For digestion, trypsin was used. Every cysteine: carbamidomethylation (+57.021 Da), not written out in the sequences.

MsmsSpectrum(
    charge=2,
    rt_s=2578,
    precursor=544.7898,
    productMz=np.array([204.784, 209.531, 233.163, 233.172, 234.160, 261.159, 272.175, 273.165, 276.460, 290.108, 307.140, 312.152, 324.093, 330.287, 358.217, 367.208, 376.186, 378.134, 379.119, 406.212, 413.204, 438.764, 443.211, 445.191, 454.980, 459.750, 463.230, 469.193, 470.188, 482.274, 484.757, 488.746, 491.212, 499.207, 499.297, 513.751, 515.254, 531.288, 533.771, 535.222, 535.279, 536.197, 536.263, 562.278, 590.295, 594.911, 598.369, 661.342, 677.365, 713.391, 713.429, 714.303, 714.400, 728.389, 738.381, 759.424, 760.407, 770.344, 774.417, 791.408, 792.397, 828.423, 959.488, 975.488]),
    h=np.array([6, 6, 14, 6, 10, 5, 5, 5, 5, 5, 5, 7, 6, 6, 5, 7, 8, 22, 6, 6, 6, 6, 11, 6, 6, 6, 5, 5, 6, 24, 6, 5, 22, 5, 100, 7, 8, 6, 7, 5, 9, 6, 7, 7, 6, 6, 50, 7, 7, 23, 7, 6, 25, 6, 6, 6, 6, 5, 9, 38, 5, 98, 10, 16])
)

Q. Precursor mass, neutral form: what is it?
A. By the relation M = (m/z − 1.00728) × 2, M is 1087.565 Da.

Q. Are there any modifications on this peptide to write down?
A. None to report.

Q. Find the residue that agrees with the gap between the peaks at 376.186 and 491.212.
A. gap=115.026; residue=aspartate (D); residue mass=115.027

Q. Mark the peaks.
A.
  233.163 a2
  261.159 b2
  312.152 int DVP
  376.186 b3
  482.274 y4-NH3
  491.212 b4
  499.297 y4
  598.369 y5
  713.391 y6
  828.423 y7
  975.488 y8

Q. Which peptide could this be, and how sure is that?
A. LFDDVPQVR
Posterior probability: 99%
Other candidates: none
Likely interfering peptide: LWNTLGVCK [z=2] - y2 307.140, y3 406.212, y4 463.230, y6 677.365, y7 791.408